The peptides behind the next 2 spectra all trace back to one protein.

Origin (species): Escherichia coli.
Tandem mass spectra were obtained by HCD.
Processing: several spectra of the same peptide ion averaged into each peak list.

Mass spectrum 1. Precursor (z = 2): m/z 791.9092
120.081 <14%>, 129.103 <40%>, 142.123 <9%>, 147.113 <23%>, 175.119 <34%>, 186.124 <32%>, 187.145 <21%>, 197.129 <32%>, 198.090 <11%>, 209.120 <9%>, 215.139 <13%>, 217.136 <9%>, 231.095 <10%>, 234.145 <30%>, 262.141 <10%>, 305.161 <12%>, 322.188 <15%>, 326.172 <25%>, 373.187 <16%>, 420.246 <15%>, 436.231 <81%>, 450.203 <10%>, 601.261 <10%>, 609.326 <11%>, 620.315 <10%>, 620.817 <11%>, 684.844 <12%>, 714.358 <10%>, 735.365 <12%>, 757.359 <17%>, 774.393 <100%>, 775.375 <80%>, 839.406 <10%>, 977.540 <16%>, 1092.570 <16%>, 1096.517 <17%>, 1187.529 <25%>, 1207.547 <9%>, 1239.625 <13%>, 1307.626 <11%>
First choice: LTEFDGKPFQSVSK - firm
Annotation: y1+ at 147.113; y2+ at 234.145; y4+ at 420.246; y9+ at 977.540; y10+ at 1092.570; y11+ at 1239.625; y11++ at 620.315; y12++ at 684.844; y13++ at 735.365; b2+ at 215.139; y1-H2O+ at 129.103; b2-H2O+ at 197.129; b3-H2O+ at 326.172; a2+ at 187.145; GK internal at 186.124; TE internal at 231.095; PFQ internal at 373.187; imm(F) at 120.081; y11++ iso1 at 620.817

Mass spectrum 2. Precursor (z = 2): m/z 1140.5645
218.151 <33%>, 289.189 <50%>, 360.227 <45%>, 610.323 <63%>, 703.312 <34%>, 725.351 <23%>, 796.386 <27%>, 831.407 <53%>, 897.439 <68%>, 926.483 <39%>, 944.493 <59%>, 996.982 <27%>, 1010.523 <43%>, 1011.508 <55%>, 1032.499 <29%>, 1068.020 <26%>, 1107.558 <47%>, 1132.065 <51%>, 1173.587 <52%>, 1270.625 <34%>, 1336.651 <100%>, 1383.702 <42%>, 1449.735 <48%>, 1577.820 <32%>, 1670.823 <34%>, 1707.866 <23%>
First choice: MKEGQEKIYYITADSYAAAK - firm
Annotation: y2+ at 218.151; y3+ at 289.189; y4+ at 360.227; y6+ at 610.323; y7+ at 725.351; y8+ at 796.386; y9+ at 897.439; y10+ at 1010.523; y11+ at 1173.587; y12+ at 1336.651; y13+ at 1449.735; y14+ at 1577.820; b6+ at 703.312; b7+ at 831.407; b8+ at 944.493; b9+ at 1107.558; b10+ at 1270.625; b11+ at 1383.702; b14+ at 1670.823; b8-H2O+ at 926.483; precursor-NH3++ at 1132.065

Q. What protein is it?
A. Chaperone protein HtpG (htpG, P0A6Z3).

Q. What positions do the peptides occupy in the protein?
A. MKEGQEKIYYITADSYAAAK (423-442), LTEFDGKPFQSVSK (472-485).

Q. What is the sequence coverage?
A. 5%, that is 34 of 624 residues.